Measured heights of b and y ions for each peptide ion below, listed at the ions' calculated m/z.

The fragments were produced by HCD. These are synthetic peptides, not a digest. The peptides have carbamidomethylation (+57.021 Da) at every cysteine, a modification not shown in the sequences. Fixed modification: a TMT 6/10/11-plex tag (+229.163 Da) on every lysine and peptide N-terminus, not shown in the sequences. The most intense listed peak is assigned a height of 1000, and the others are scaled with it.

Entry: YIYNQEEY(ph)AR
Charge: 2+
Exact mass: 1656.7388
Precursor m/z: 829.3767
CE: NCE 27
       m/z     height      label
--------------------------------
   175.119        590         y1
   246.156        110         y2
   393.234       1000         b1
   489.186        300         y3
   506.318        780         b2
   618.228        340         y4
   669.381        330         b3
   747.271         70         y5
   783.424        210         b4
   875.329         40         y6
   911.482        120         b5
   989.372        190         y7
  1040.525        180         b6
  1152.436        320         y8
  1265.520        210         y9
  1412.597         50         b8
END

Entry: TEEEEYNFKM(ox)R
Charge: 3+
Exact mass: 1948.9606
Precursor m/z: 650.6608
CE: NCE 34
       m/z     height      label
--------------------------------
   175.119       1000         y1
   331.218        333         b1
   413.744        111       y4^2
   460.260        444         b2
   552.297        889       y6^2
   589.303        556         b3
   616.818        333       y7^2
   681.340        222       y8^2
   718.346        667         b4
   814.914        333       b9^2
   847.388        889         b5
   888.432        222      b10^2
  1010.452        111         b6
  1124.495        111         b7
END

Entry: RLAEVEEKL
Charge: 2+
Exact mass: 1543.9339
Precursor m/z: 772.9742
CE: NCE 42
       m/z     height      label
--------------------------------
   132.102        113         y1
   386.271       1000         b1
   489.360        608         y2
   499.355        175         b2
   570.393        144         b3
   618.402        412         y3
   699.435        629         b4
   707.427        361       b8^2
   747.445        217         y4
   798.503         82         b5
   846.513        268         y5
   927.546        340         b6
   975.556        124         y6
  1046.593        196         y7
  1056.589        454         b7
  1159.677        258         y8
END

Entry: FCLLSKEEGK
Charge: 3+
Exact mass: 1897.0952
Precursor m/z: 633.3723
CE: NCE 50
       m/z     height      label
--------------------------------
   376.276        160         y1
   377.239        620         b1
   433.297        370         y2
   537.269       1000         b2
   562.340        210         y3
   568.340         20       y6^2
   650.353        440         b3
   668.889         10       b7^2
   691.382        180         y4
   761.439         20       y9^2
   763.437        240         b4
   850.469        100         b5
  1135.672         20         y6
END

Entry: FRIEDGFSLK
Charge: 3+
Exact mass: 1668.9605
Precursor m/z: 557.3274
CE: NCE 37
       m/z     height      label
--------------------------------
   245.184         10       y2^2
   267.173        110       b2^2
   376.276        430         y1
   377.239         20         b1
   388.237        170       b4^2
   445.750       1000       b5^2
   474.261        100       b6^2
   489.360        250         y2
   547.795         80       b7^2
   569.321         10       y8^2
   576.392        430         y3
   591.311        140       b8^2
   647.372         30       y9^2
   647.853         50       b9^2
   723.460         70         y4
   775.466         20         b4
   780.482        520         y5
   890.493        110         b5
   895.509         70         y6
   947.515         30         b6
  1024.551         30         y7
  1094.583         40         b7
  1137.635         30         y8
  1181.615         40         b8
  1294.699         40         b9
END